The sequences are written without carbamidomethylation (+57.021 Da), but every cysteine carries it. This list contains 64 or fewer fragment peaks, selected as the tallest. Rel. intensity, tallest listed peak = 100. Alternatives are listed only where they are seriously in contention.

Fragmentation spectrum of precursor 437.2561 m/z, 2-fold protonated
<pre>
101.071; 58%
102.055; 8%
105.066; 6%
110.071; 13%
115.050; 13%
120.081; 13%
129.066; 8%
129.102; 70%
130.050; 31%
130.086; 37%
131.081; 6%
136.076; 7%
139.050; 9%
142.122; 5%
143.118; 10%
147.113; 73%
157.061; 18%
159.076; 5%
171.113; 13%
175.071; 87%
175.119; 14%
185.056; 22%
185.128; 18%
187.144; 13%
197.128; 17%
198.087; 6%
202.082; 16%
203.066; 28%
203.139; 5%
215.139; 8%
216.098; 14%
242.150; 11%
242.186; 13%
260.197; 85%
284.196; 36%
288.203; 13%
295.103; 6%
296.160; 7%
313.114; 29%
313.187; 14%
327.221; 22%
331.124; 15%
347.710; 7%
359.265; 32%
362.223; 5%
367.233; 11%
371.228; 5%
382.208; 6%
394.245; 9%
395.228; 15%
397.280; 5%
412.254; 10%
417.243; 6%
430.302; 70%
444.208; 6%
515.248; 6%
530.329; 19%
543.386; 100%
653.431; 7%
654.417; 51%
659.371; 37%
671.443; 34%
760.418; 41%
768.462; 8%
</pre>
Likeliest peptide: DSQLAVLK
ID confidence: confident, 99%
PTMs: none
Elemental formula: C38H68N10O13
Monoisotopic mass: 872.4967 Da
Intensity explained: 69%
Backbone bonds with an ion: 6 of 7
Protein: Golgin subfamily A member 5 (GOLGA5, Q8TBA6)
Residues: 298-305
Organism: Homo sapiens
Neutral mass: 872.498 Da
Assignments:
- Imm-Q, 101.071
- y1-H2O, 129.102
- y1-NH3, 130.086
- internal-AV-CO, 143.118
- y1, 147.113
- internal-AV, 171.113
- a2, 175.071
- b2-H2O, 185.056
- internal-LA, 185.128
- internal-SQ-H2O, 198.087
- b2, 203.066
- internal-SQ, 216.098
- internal-QL, 242.150
- y2-H2O, 242.186
- y2, 260.197
- internal-LAV, 284.196
- b3-H2O, 313.114
- internal-QLA, 313.187
- b3, 331.124
- y3, 359.265
- y7-NH3^2+, 371.228
- internal-LAVL, 397.280
- internal-QLAV, 412.254
- y4, 430.302
- b4, 444.208
- b5, 515.248
- y5, 543.386
- y6-NH3, 654.417
- y6, 671.443

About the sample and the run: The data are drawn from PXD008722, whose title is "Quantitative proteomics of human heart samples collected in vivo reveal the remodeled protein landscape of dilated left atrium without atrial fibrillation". This one is from Homo sapiens. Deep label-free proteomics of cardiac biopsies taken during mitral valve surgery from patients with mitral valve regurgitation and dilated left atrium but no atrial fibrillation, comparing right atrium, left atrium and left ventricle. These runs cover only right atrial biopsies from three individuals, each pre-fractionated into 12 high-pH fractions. Experimental condition: material: right atrium biopsy; clinical group: mitral valve regurgitation; fraction: 1. Digest: trypsin. Peptides were fragmented with HCD and the spectra were recorded on Q Exactive.